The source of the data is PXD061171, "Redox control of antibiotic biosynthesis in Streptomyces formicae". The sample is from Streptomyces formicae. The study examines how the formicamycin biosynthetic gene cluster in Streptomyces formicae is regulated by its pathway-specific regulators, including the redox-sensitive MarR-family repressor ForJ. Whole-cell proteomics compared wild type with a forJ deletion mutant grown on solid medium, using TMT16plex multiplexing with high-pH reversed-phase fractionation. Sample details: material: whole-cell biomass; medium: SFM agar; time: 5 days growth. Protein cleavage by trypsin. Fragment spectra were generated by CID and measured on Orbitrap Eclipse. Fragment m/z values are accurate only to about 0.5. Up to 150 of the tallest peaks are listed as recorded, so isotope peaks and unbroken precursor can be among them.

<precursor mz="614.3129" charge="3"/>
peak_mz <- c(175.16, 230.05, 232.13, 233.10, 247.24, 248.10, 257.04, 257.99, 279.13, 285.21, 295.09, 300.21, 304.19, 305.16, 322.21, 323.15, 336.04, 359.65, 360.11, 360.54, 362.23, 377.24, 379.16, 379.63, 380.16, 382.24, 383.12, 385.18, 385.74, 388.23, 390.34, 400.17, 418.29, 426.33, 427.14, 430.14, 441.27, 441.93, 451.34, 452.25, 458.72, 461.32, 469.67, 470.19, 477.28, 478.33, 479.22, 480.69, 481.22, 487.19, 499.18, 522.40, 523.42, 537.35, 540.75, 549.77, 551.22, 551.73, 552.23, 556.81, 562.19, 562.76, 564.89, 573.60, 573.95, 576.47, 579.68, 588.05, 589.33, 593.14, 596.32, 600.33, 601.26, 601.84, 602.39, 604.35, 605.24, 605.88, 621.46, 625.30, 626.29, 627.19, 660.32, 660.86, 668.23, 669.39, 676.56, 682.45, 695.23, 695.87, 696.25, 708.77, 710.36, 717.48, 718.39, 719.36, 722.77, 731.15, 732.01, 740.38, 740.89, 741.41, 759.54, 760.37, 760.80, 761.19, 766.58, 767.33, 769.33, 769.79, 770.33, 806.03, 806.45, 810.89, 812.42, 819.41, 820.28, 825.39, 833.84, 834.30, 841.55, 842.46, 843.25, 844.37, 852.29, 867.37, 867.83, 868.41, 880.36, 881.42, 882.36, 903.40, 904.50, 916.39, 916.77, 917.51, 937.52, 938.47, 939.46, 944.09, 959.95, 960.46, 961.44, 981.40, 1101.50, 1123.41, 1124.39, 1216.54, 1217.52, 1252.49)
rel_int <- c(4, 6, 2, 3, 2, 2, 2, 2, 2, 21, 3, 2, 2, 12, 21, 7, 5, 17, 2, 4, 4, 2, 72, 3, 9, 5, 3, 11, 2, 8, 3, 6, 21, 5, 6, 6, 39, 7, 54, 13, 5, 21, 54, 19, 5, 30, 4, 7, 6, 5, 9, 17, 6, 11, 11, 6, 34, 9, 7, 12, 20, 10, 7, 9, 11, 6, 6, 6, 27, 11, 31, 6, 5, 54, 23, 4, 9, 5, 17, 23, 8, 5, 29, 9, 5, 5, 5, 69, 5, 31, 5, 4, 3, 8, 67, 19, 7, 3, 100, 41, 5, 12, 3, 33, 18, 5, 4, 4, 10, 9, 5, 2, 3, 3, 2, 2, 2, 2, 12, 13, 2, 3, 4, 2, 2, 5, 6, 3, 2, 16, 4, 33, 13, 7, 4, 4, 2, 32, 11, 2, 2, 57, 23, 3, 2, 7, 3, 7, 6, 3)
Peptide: (+304.21)-GVQEYGYDFVGFR (99%)
Elemental formula: C80[13C]7H122N18[15N]2O24
Monoisotopic mass: 1839.9116 Da
Matched intensity: 51%
Bond coverage: 11 of 12
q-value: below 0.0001
Source protein: Pyrophosphate--fructose 6-phosphate 1-phosphotransferase (pfp, A0A291Q5P3)
Residues: 26-38
Fragment ions: 175.16 y1+; 305.16 y2-NH3+; 322.21 y2+; 379.16 y3+; 441.27 b5++; 461.32 b2+; 469.67 b6++; 478.33 y4+; 479.22 y4+ M+1; 480.69 y8++; 551.22 b7++; 562.19 y9++; 589.33 b3+; 625.30 y5+; 626.29 y5+ M+1; 682.45 b9++; 718.39 b4+; 719.36 b4+ M+1; 732.01 b10++; 740.38 y6+ or y12++; 760.37 b11++; 833.84 b12++; 881.42 b5+; 882.36 b5+ M+1; 903.40 y7+; 904.50 y7+ M+1; 938.47 b6+; 939.46 b6+ M+1; 960.46 y8+; 961.44 y8+ M+1; 1101.50 b7+; 1216.54 b8+; 1217.52 b8+ M+1; 1252.49 y10+